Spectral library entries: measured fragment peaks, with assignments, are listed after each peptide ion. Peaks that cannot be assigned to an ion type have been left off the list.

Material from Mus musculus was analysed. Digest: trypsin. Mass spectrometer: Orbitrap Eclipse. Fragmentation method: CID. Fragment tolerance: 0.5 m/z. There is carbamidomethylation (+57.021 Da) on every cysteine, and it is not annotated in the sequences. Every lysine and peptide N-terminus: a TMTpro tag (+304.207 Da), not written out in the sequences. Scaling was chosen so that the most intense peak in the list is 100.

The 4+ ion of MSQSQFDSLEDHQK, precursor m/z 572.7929
436.34, 13% "b1"
451.36, 30% "y1"
474.97, 8% "y9+++"
546.89, 44% "y11+++"
580.92, 20% "y7++"
638.27, 100% "y8++"
651.26, 25% "b3"
711.80, 86% "y9++"
776.22, 12% "y10++"
Confidence: very strong, 99%

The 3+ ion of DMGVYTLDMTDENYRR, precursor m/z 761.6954
369.38, 55% "y5++"
542.96, 100% "y8++"
707.37, 31% "b4 or y11++"
737.51, 11% "y5"
835.40, 9% "y6-NH3"
932.50, 38% "y15++"
971.64, 10% "b6"
1054.94, 14% "b15++"
1199.66, 34% "b8 or y9"
1546.77, 21% "b11"
1547.82, 18% "b11 isotope"
Confidence: very strong, 99%

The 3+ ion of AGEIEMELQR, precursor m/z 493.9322
175.09, 20% "y1"
303.16, 29% "y2"
338.73, 35% "y5++"
403.03, 100% "b5++ or y6++"
416.28, 23% "y3"
417.28, 7% "y3 isotope"
468.32, 41% "b6++"
532.89, 57% "b7++"
534.38, 14% "a3"
545.37, 48% "y4"
562.31, 46% "b3"
589.28, 85% "b8++"
653.52, 11% "b9++"
675.27, 33% "b4"
676.20, 49% "y5"
677.19, 16% "y5 isotope"
804.29, 36% "b5"
Confidence: very strong, 99%

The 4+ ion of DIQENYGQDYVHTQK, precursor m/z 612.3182
409.19, 3% "y4++"
420.28, 3% "b1"
451.30, 3% "y1"
452.71, 9% "b5++"
458.86, 3% "y5++"
515.10, 9% "y10+++ or b2-H2O"
533.37, 8% "b2"
534.58, 64% "b6++"
540.43, 8% "y6++"
553.18, 9% "y11+++"
562.88, 8% "b7++"
598.05, 28% "y7++"
661.90, 33% "y8++"
690.65, 100% "y9++"
771.73, 10% "y10++"
790.37, 5% "b4"
791.48, 2% "b4 isotope"
829.32, 10% "y11++"
904.43, 8% "b5"
905.44, 4% "b5 isotope"
Confidence: very strong, 99%

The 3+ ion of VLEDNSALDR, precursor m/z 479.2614
290.04, 18% "y2"
329.11, 9% "y6-H2O++"
338.13, 8% "y6++"
381.40, 11% "b4++"
395.91, 10% "y7++"
403.20, 45% "y3"
429.34, 100% "b5-H2O++"
451.26, 33% "y8-H2O++"
472.69, 12% "b6-H2O++"
508.50, 46% "b7-H2O++"
517.27, 42% "b2 or b7++"
561.24, 12% "y5"
573.91, 14% "b8++"
646.33, 12% "b3"
675.37, 5% "y6"
761.51, 10% "b4"
Confidence: very strong, 99%